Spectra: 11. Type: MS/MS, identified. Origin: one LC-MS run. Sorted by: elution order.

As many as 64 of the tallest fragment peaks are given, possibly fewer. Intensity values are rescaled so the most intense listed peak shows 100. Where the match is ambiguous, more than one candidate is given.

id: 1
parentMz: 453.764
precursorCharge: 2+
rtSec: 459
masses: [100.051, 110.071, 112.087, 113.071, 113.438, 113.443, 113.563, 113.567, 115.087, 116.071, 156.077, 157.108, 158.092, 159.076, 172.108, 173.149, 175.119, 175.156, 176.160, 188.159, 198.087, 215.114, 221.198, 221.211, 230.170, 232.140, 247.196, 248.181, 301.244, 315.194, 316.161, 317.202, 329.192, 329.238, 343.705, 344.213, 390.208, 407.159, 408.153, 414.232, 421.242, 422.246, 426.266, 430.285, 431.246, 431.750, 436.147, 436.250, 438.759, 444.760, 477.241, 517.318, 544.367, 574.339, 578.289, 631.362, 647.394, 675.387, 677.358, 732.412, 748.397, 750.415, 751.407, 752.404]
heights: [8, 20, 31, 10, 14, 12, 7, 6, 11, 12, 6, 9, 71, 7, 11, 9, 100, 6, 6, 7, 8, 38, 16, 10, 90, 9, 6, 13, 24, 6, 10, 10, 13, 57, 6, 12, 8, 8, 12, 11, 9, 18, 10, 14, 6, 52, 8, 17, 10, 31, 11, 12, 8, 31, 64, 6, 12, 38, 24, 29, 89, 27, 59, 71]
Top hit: (tmt)-VTSGTGR - 99%
Formula: C34[13C]4H68N11[15N]O13 | Explained intensity: 50% | Backbone bonds with an ion: 6 of 6 | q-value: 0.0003 | Taxon: Oceanidesulfovibrio marinus
Marked peaks: imm R-NH3 = 112.087, y1-H2O = 157.108, y1-NH3 = 158.092, y1 = 175.119, y2-NH3 = 215.114, intact tag = 230.170, y2 = 232.140, a1 = 301.244, y3-NH3 = 316.161, b1 = 329.238, y4 = 390.208, b2 = 430.285, precursor-H2O²⁺ = 444.760, y5 = 477.241, b3 = 517.318, b4 = 574.339, y6 = 578.289, a5 = 647.394, b5 = 675.387, b6 = 732.412

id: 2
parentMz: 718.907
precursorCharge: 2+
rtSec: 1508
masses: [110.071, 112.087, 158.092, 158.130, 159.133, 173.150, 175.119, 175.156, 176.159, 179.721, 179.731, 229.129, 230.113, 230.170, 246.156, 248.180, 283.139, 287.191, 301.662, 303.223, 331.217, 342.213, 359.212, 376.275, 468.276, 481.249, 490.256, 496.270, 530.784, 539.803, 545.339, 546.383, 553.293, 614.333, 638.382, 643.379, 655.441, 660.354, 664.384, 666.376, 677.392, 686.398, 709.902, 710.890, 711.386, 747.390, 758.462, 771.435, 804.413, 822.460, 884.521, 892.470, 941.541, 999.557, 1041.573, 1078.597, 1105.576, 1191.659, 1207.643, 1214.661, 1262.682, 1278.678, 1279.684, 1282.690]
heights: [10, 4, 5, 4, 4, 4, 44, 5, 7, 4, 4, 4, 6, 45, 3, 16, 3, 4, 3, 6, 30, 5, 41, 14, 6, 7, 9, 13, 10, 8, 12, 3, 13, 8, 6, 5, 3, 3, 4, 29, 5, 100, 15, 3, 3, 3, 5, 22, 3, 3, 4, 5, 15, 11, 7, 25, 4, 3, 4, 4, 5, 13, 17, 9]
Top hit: (tmt)-EHGLPESVLAR - 99%
Formula: C60[13C]4H106N17[15N]O19 | Explained intensity: 57% | Backbone bonds with an ion: 8 of 10 | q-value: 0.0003 | Taxon: Oceanidesulfovibrio marinus
Marked peaks: imm H = 110.071, imm R-NH3 = 112.087, y1-NH3 = 158.092, y1 = 175.119, y2-NH3 = 229.129, intact tag = 230.170, y2 = 246.156, a1 = 331.217, y3-NH3 = 342.213, b1 = 359.212, a2 = 468.276, b7-H2O²⁺ = 481.249, b7²⁺ = 490.256, b2 = 496.270, b8-H2O²⁺ = 530.784, y10²⁺ = 539.803, y5 = 545.339, b3 = 553.293, a4 = 638.382, b4 = 666.376, precursor-H2O²⁺ = 709.902, y7 = 771.435, y8 = 884.521, b6 = 892.470, y9 = 941.541, y10 = 1078.597, b9 = 1191.659, b10 = 1262.682
Likely interfering peptide: (tmt)-TPADM(ox)EGLK(tmt), charge 2, m/z 718.40; its peaks: y1 = 376.275, y3 = 546.383, b4 = 614.333, y5 = 822.460, y8 = 1105.576

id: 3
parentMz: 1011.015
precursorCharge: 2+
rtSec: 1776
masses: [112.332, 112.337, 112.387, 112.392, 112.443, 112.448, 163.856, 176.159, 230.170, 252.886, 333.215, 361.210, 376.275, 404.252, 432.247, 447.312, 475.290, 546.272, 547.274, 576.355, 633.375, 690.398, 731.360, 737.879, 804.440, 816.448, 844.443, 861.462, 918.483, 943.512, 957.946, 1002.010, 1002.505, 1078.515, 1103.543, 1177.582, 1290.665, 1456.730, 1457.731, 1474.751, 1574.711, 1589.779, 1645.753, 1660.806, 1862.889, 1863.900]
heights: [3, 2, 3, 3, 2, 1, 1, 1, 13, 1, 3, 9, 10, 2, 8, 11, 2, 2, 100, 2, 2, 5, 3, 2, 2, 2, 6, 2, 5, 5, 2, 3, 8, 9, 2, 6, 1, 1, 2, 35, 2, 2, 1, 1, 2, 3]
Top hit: (tmt)-MADPSIVC(cam)GGNGGEAK(tmt) - 99%
Formula: C78[13C]8H143N21[15N]2O28S2 | Explained intensity: 91% | Backbone bonds with an ion: 14 of 15 | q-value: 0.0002 | Taxon: Oceanidesulfovibrio marinus
Marked peaks: intact tag = 230.170, a1 = 333.215, b1 = 361.210, y1 = 376.275, a2 = 404.252, b2 = 432.247, y2 = 447.312, b3 = 547.274, y3 = 576.355, y4 = 633.375, y5 = 690.398, b5 = 731.360, y13²⁺ = 737.879, y6 = 804.440, a6 = 816.448, b6 = 844.443, y7 = 861.462, y8 = 918.483, b7 = 943.512, precursor-H2O²⁺ = 1002.010, precursor-NH3²⁺ = 1002.505, y9 = 1078.515, b8 = 1103.543, y10 = 1177.582, y11 = 1290.665, y13-H2O = 1456.730, y13-NH3 = 1457.731, y13 = 1474.751, b14 = 1574.711, y14 = 1589.779, b15 = 1645.753, y15 = 1660.806

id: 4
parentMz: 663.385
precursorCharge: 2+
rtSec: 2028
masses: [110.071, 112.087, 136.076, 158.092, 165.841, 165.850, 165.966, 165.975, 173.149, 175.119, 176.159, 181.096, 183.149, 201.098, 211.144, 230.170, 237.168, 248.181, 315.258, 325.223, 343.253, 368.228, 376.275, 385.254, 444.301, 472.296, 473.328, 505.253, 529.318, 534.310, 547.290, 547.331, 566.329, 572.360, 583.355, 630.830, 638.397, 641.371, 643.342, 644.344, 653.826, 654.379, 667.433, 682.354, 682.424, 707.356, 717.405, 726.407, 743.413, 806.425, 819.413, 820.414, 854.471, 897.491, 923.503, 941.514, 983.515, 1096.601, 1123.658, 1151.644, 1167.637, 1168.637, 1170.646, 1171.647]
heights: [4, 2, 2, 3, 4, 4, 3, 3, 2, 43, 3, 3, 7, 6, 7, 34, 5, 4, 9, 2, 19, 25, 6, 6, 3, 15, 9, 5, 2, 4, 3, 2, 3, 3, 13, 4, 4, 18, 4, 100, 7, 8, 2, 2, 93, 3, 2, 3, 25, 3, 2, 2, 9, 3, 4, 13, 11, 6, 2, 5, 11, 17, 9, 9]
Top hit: (tmt)-LEGDVPTPIR - 99%
Formula: C56[13C]4H101N14[15N]O18 | Explained intensity: 71% | Backbone bonds with an ion: 7 of 9 | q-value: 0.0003 | Taxon: Oceanidesulfovibrio marinus
Marked peaks: imm R-NH3 = 112.087, y1-NH3 = 158.092, y1 = 175.119, internal-PI-CO = 183.149, internal-PI = 211.144, intact tag = 230.170, a1 = 315.258, b1 = 343.253, y3-NH3 = 368.228, y3 = 385.254, a2 = 444.301, b2 = 472.296, b3 = 529.318, y5-NH3 = 566.329, y5 = 583.355, b4 = 644.344, precursor-H2O²⁺ = 654.379, y6 = 682.424, b5 = 743.413, y8 = 854.471, b7-H2O = 923.503, b7 = 941.514, y9 = 983.515, a9 = 1123.658, b9 = 1151.644

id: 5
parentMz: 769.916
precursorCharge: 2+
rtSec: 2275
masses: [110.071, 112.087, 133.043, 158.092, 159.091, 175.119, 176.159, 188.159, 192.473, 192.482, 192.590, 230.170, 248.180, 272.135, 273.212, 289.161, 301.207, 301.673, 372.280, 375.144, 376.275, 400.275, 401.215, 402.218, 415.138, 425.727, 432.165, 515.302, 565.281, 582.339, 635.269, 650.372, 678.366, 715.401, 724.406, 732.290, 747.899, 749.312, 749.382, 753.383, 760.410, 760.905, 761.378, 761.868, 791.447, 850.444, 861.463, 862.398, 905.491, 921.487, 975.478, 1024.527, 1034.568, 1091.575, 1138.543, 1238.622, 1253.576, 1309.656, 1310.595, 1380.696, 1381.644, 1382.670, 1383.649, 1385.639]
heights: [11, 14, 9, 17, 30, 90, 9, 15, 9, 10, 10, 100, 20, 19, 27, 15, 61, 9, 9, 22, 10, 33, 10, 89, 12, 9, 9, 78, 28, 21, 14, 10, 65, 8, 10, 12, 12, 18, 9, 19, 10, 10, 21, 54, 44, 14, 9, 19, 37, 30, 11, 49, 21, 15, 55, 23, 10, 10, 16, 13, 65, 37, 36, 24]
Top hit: (tmt)-AVDYTAAIIGC(cam)R - 99%
Formula: C64[13C]4H112N17[15N]O20S | Explained intensity: 43% | Backbone bonds with an ion: 9 of 11 | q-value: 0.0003
Marked peaks: imm R-NH3 = 112.087, imm C(cam) = 133.043, y1-NH3 = 158.092, y1 = 175.119, intact tag = 230.170, a1 = 273.212, b1 = 301.207, a2 = 372.280, y3-NH3 = 375.144, b2 = 400.275, b3 = 515.302, a4 = 650.372, b4 = 678.366, y7 = 760.410, precursor-H2O²⁺ = 760.905, b6 = 850.444, y8 = 861.463, b7 = 921.487, y9 = 1024.527, b8 = 1034.568, y11 = 1238.622
Likely interfering peptide: (tmt)-GDYIINWC(cam)NR, charge 2, m/z 770.38; its peaks: y2 = 289.161, b2 = 402.218, b3 = 565.281, y4 = 635.269, y5 = 749.312, b5 = 791.447, y6 = 862.398, b6 = 905.491, y7 = 975.478, b7 = 1091.575, y8 = 1138.543, y9 = 1253.576

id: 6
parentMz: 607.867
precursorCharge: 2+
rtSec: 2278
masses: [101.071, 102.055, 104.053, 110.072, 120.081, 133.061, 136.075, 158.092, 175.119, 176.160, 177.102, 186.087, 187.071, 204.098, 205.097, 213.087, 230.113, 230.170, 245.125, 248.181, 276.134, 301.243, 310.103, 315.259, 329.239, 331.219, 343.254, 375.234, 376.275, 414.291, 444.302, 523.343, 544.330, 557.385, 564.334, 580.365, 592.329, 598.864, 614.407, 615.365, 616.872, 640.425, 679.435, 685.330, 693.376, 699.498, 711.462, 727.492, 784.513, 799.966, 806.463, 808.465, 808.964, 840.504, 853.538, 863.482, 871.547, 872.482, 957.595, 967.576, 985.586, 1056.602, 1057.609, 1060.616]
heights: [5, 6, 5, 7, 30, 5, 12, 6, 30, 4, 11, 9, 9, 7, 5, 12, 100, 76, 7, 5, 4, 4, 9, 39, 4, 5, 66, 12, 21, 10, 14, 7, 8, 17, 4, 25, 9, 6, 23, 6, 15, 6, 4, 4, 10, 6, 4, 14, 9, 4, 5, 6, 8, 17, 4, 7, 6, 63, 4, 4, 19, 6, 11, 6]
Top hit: (tmt)-LPTVAELSR - 99%
Formula: C51[13C]4H96N13[15N]O16 | Explained intensity: 39% | Backbone bonds with an ion: 5 of 8 | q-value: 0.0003
Marked peaks: imm E = 102.055, y1-NH3 = 158.092, y1 = 175.119, intact tag = 230.170, y2-NH3 = 245.125, a1 = 315.259, b1 = 343.254, y3 = 375.234, b3-H2O = 523.343, precursor-H2O²⁺ = 598.864, b4 = 640.425, b5 = 711.462, b6 = 840.504, y8 = 872.482
Likely interfering peptide: (tmt)-VNTAPYK(tmt)PAGGTMVGFK(tmt), charge 4, m/z 607.10; its peaks: y1 = 376.275, b3 = 544.330, y3 = 580.365, b4 = 615.365, y4 = 679.435

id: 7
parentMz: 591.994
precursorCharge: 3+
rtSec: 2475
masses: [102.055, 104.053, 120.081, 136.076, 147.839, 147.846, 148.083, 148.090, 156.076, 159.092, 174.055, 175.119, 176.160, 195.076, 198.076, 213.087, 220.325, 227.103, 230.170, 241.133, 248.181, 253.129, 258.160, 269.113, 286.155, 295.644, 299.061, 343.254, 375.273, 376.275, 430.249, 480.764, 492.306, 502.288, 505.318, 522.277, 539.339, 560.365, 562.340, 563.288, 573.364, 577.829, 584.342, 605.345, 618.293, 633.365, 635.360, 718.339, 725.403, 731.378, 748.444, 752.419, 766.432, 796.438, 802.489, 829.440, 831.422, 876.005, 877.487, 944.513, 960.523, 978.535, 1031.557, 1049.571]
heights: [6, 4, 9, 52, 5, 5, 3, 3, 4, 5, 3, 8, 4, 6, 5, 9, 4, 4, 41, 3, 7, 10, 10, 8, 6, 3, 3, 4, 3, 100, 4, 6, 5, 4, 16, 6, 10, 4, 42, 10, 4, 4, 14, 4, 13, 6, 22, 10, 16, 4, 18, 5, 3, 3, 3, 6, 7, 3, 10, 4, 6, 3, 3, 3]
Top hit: (tmt)-YELIETAYGEK(tmt) - 99%
Formula: C76[13C]8H130N14[15N]2O25 | Explained intensity: 56% | Backbone bonds with an ion: 9 of 10 | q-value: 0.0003 | Taxon: Oceanidesulfovibrio marinus
Marked peaks: imm E = 102.055, imm Y = 136.076, intact tag = 230.170, y1 = 376.275, y2 = 505.318, b2 = 522.277, y3 = 562.340, b3 = 635.360, y4 = 725.403, b4 = 748.444, y5 = 796.438, b5 = 877.487, b6-H2O = 960.523, b6 = 978.535, b7-H2O = 1031.557, b7 = 1049.571

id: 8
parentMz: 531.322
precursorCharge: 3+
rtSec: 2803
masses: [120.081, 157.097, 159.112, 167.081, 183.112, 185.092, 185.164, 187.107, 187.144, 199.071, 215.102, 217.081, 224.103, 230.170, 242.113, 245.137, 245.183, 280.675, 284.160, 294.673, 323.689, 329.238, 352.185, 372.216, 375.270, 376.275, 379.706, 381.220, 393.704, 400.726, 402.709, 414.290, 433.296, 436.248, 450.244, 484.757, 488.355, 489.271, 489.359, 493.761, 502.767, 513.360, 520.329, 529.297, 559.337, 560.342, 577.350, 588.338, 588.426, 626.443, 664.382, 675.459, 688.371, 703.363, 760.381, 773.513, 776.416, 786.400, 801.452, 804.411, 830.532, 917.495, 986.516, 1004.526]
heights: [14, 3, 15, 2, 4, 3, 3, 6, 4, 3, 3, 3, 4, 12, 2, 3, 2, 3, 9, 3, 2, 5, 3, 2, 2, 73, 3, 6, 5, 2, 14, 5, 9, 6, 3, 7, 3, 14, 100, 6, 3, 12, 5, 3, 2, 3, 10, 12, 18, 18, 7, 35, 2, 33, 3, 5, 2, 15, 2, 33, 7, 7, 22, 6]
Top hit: (tmt)-VC(cam)VDTLSVLK(tmt) - 99%
Formula: C65[13C]8H128N14[15N]2O20S | Explained intensity: 66% | Backbone bonds with an ion: 9 of 9 | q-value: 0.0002
Marked peaks: internal-SV-CO = 159.112, internal-SV = 187.107, internal-DT-H2O = 199.071, internal-VD = 215.102, internal-DT = 217.081, intact tag = 230.170, y2²⁺ = 245.183, b1 = 329.238, y1 = 376.275, b2 = 489.271, y2 = 489.359, a3 = 560.342, b3 = 588.338, y3 = 588.426, y4 = 675.459, b4 = 703.363, a5 = 776.416, b5-H2O = 786.400, b5 = 804.411, b6 = 917.495, b7-H2O = 986.516, b7 = 1004.526

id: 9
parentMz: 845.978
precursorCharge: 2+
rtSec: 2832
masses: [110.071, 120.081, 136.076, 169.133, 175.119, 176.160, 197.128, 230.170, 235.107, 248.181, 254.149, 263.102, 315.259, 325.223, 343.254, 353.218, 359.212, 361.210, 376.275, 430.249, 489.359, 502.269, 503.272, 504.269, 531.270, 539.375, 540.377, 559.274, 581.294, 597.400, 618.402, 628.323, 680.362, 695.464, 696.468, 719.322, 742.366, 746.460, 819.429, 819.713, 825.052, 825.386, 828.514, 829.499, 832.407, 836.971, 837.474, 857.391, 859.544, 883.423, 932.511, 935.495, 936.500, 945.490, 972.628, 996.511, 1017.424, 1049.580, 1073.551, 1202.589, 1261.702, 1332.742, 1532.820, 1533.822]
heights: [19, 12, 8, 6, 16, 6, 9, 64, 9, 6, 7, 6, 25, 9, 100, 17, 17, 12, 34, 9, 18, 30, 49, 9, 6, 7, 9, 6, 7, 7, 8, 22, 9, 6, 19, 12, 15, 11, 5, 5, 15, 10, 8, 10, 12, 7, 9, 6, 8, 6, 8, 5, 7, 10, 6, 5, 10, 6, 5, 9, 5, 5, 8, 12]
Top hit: (tmt)-EAC(cam)ELLQELK(tmt) - 99%
Formula: C68[13C]8H129N15[15N]2O23S | Explained intensity: 30% | Backbone bonds with an ion: 8 of 9 | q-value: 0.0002 | Taxon: Oceanidesulfovibrio marinus
Marked peaks: intact tag = 230.170, b1 = 359.212, y1 = 376.275, b2 = 430.249, y2 = 489.359, y3 = 618.402, b4 = 719.322, y4 = 746.460, b5 = 832.407, precursor-H2O²⁺ = 836.971, precursor-H2O²⁺ 13C = 837.474, y5 = 859.544, b6 = 945.490, y6 = 972.628, b7 = 1073.551, b8 = 1202.589, y8 = 1261.702, y9 = 1332.742
Likely interfering peptide: (tmt)-MM(ox)DFLLLC(cam)NHC(cam)DNPPC(cam)VR, charge 3, m/z 846.39; its peaks: y1 = 175.119, y4 = 531.270, y5 = 628.323, y6 = 742.366, y7 = 857.391, b5 = 883.423, b6 = 996.511, y8 = 1017.424

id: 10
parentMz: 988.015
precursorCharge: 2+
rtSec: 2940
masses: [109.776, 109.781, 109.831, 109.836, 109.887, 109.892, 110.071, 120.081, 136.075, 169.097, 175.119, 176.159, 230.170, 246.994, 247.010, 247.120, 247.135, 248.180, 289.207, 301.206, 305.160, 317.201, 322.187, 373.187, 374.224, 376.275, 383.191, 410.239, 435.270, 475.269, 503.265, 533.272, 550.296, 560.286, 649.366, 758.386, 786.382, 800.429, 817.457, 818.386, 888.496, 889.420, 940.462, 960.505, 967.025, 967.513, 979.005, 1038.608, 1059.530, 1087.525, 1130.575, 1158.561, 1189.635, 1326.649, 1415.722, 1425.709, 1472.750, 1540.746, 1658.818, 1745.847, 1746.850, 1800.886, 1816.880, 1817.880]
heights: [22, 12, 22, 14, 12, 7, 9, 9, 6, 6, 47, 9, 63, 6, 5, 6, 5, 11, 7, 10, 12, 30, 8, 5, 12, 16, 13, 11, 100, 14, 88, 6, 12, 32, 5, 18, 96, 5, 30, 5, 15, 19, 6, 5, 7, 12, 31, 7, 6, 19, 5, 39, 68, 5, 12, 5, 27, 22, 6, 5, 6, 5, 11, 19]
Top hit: (tmt)-SGEGPEPGFAPAVDIFR - 99%
Formula: C87[13C]4H136N21[15N]O27 | Explained intensity: 76% | Backbone bonds with an ion: 13 of 16 | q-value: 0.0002 | Taxon: Oceanidesulfovibrio marinus
Marked peaks: imm F = 120.081, internal-AP = 169.097, y1 = 175.119, intact tag = 230.170, a1 = 289.207, y2-NH3 = 305.160, b1 = 317.201, y2 = 322.187, internal-PGFA = 373.187, b2 = 374.224, internal-PAVD = 383.191, y3 = 435.270, a3 = 475.269, b3 = 503.265, y4-NH3 = 533.272, y4 = 550.296, b4 = 560.286, y5 = 649.366, a6 = 758.386, b6 = 786.382, y7-NH3 = 800.429, y7 = 817.457, y8 = 888.496, b8 = 940.462, precursor-H2O²⁺ = 979.005, a9 = 1059.530, b9 = 1087.525, b10 = 1158.561, y11 = 1189.635, b12 = 1326.649, y13 = 1415.722, b13 = 1425.709, y14 = 1472.750, b14 = 1540.746, y16 = 1658.818, b16 = 1800.886

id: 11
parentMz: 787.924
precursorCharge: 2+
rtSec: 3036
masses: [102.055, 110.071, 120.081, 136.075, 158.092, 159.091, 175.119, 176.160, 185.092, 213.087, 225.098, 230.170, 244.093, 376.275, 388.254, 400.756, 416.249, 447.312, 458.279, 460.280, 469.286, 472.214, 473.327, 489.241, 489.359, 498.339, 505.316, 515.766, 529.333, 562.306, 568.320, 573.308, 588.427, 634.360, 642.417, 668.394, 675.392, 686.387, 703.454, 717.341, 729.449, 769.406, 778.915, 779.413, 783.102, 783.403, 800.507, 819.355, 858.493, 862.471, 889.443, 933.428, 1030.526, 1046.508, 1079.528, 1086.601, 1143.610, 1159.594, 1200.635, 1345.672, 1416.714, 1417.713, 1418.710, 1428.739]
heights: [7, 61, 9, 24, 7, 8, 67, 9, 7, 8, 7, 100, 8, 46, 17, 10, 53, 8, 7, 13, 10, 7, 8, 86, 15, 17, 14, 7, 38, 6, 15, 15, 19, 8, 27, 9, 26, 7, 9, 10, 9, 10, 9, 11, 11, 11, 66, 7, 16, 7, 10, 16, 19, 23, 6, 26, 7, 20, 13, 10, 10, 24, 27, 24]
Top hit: (tmt)-WILSELDNAER - 99%
Formula: C67[13C]4H112N17[15N]O22 | Explained intensity: 46% | Backbone bonds with an ion: 8 of 10 | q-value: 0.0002 | Taxon: Oceanidesulfovibrio marinus
Marked peaks: imm E = 102.055, y1-NH3 = 158.092, imm W = 159.091, y1 = 175.119, intact tag = 230.170, a1 = 388.254, b1 = 416.249, y4-NH3 = 472.214, y4 = 489.241, b2 = 529.333, b3 = 642.417, b4 = 729.449, precursor-H2O²⁺ = 778.915, precursor-NH3²⁺ = 779.413, b5 = 858.493, y8 = 933.428, y9 = 1046.508, b7 = 1086.601, y10 = 1159.594, b8 = 1200.635

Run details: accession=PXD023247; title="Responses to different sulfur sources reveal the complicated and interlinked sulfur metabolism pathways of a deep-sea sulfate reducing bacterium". Species sampled: Oceanidesulfovibrio marinus. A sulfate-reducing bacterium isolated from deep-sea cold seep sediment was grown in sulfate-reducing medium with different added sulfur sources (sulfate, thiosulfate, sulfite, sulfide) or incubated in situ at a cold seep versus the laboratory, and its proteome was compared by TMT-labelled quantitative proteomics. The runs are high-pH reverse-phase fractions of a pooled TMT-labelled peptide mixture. Experimental condition: run type: fraction series; strain: CS1; material: cells. Enzymatic digestion was performed using trypsin. Peptides were fragmented with HCD and the spectra were recorded on Q Exactive Plus.